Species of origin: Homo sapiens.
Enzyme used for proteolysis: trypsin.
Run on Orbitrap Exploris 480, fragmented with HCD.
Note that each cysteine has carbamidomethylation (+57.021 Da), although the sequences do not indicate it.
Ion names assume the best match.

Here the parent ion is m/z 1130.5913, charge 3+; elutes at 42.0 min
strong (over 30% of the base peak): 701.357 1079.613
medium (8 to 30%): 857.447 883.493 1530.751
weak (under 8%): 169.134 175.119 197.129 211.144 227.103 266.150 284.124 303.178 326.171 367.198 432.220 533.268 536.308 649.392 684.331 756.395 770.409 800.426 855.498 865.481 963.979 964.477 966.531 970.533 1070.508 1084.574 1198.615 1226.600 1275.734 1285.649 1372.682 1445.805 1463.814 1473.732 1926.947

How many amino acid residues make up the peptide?
Peptide length = 33 residues.

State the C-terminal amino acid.
Arginine, written R.

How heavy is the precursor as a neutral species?
A neutral mass of 3388.752 Da follows from (m/z − 1.00728) × 3.

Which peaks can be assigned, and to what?
* 175.119 = y1 +R
* 303.178 = y2 +Q
* 432.220 = y3 +E
* 533.268 = y4 +T
* 701.357 = y6 +PA
* 800.426 = y7 +V
* 857.447 = y8 +G
* 970.533 = y9 +L
* 1084.574 = y10 +N
* 1198.615 = y11 +N
* 1285.649 = y12 +S
* 1372.682 = y13 +S
* 1473.732 = y14 +T
* 1530.751 = y15 +G
* 1926.947 = y19
* 963.979 = y19++
* 211.144 = b2 +IP
* 649.392 = b6
* 883.493 = b8 +SF
* 1079.613 = b10 +PV
* 1275.734 = b12 +PV
* 1463.814 = b14 +ST
* 684.331 = y6-NH3
* 865.481 = b8-H2O
* 1445.805 = b14-H2O
* 855.498 = a8
* 169.134 = int. PV-CO
* 197.129 = int. PV
* 227.103 = int. PE
* 284.124 = int. PEG
* 326.171 = int. PLD
* 536.308 = int. PLPLD
* 964.477 = y19++ iso1

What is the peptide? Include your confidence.
* IPLPLDSFPVPVSTPEGLGTSSNNLGVPATEQR (near certain)

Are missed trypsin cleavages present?
The peptide contains none.

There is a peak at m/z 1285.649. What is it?
m/z: 1285.649 | Ion: y12 | Description: the last 12 residues (SNNLGVPATEQR), charge 1+

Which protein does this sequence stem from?
Centrosomal protein of 78 kDa (CEP78, Q5JTW2), residues 609 to 641.

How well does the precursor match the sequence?
That is an error of +0.2 ppm, since the calculated m/z is 1130.5911.